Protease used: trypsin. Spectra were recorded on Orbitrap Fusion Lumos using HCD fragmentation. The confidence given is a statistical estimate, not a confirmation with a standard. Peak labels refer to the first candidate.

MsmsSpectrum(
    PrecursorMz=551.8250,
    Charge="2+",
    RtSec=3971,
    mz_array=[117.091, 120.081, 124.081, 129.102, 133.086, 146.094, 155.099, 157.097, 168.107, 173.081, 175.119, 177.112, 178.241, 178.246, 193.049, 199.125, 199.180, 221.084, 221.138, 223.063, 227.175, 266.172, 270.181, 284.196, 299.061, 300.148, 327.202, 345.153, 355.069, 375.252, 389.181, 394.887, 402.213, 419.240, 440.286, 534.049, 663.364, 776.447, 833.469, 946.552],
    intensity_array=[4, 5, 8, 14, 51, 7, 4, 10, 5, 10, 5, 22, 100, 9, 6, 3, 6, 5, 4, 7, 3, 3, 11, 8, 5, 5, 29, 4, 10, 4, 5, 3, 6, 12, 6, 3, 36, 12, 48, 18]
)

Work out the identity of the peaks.
120.081 is imm F | 129.102 is a1+ | 157.097 is b1+ | 175.119 is y1+ | 199.180 is int. LL-CO | 227.175 is int. LL | 270.181 is b2+ | 284.196 is int. LGL | 327.202 is b3+ | 402.213 is y3-NH3+ | 419.240 is y3+ | 440.286 is b4+ | 663.364 is y5+ | 776.447 is y6+ | 833.469 is y7+ | 946.552 is y8+

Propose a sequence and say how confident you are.
[Carbamyl]-LLGLLMPFR
Probability: 90%

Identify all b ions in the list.
b1, b2, b3 and b4.